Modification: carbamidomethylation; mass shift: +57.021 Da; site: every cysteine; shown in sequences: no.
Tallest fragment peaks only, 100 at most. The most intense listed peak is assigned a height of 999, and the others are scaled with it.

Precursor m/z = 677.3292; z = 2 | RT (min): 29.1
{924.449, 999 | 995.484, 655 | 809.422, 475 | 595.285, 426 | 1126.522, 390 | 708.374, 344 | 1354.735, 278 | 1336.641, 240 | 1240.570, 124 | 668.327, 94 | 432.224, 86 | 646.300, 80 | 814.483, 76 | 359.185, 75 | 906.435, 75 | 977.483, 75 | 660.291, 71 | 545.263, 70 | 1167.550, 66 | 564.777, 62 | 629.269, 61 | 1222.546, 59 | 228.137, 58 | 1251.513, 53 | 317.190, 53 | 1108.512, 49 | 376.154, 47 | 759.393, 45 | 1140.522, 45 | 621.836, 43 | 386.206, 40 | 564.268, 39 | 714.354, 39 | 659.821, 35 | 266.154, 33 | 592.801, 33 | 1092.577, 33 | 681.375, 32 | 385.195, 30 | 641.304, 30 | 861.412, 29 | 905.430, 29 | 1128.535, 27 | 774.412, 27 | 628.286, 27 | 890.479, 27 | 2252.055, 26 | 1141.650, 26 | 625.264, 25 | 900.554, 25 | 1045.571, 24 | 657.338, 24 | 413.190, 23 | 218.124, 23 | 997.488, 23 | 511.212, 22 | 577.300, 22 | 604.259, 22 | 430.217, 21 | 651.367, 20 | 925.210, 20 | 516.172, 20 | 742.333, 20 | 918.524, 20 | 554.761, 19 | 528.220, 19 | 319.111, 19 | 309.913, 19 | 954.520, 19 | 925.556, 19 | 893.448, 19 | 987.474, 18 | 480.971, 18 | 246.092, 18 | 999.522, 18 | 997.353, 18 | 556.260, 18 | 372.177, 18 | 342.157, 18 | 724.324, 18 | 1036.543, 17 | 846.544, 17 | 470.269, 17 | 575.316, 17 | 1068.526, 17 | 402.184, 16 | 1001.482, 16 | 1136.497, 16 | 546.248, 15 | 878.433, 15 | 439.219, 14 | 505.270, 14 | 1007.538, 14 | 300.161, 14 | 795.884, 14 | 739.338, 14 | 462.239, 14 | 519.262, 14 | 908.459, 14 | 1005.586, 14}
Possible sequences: {"LNMADTLYDAAR": "99%"}
Chemical formula: C57H92N16O20S
Monoisotopic mass: 1352.6395 Da
Precursor mass error: +3.2 ppm
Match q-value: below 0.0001
Annotated peaks: 317.190 [y3] | 432.224 [y4] | 595.285 [y5] | 708.374 [y6] | 809.422 [y7] | 924.449 [y8] | 995.484 [y9] | 1126.522 [y10] | 1240.570 [y11] | 228.137 [b2] | 430.217 [b4] | 646.300 [b6] | 1108.512 [b10] | 906.435 [y8-18] | 977.483 [y9-18] | 554.761 [y10-18(2+)] | 1222.546 [y11-18] | 342.157 [b3-17] | 413.190 [b4-17] | 528.220 [b5-17] | 628.286 [b6-18] | 629.269 [b6-17] | 742.333 [b7-17] | 905.430 [b8-17] | 668.327 [prec-18(2+)] | 246.092 [internal-NM]

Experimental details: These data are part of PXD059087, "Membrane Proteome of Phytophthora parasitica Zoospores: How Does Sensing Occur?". Sample: Phytophthora nicotianae. Sample conditions: material: zoospore flagella membrane fraction; time: zoospore stage; medium: V8 liquid medium, then 2% water agar for 7 days, zoospores released in water; extract: membrane-enriched (Mem-PER), SDS-PAGE gel band in-gel tryptic digest. The proteins underwent trypsin digestion. Instrument for these spectra: timsTOF Pro.